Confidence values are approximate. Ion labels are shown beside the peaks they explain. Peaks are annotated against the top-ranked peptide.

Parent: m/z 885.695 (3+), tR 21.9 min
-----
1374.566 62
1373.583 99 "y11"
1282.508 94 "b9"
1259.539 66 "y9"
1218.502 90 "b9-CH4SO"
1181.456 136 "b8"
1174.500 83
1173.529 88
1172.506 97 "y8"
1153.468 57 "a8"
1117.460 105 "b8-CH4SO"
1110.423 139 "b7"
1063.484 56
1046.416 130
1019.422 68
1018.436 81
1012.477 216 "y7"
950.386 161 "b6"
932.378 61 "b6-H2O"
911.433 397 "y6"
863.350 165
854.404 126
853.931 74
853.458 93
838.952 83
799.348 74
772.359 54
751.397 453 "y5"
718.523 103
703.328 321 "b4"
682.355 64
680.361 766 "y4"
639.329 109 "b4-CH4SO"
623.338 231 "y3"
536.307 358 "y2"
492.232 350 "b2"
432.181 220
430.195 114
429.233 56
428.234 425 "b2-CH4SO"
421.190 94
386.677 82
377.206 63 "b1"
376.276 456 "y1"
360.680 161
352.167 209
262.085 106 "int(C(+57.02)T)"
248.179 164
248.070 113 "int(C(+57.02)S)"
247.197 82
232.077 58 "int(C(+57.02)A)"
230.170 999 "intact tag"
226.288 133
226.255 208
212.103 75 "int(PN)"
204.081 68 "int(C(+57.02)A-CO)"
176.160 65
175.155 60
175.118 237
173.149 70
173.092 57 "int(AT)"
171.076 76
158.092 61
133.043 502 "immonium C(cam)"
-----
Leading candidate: (+229.16)-M(+15.99)DPNC(+57.02)SC(+57.02)ATGGSC(+57.02)TC(+57.02)AGSC(+57.02)K(+229.16)
Confidence in the match: 99%
PTMs: a TMT 6/10/11-plex tag on the N-terminus, oxidation on M1, carbamidomethylation on C5, carbamidomethylation on C7, carbamidomethylation on C13, carbamidomethylation on C15, carbamidomethylation on C19 and a TMT 6/10/11-plex tag on K20
Calculated mass: 2654.0727 Da
Matched intensity: 67%
Precursor neutral mass: 2654.063 Da
Residues the ladder does not order: P3-N4, C5-S6

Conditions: This sample is of Homo sapiens origin. Sample conditions: strain: SaOS-2; material: osteosarcoma cells; tmt mix: MST4 overexpression and empty vector control, three replicates each. The protease used was trypsin. Mass spectrometer Orbitrap Fusion, fragmentation HCD.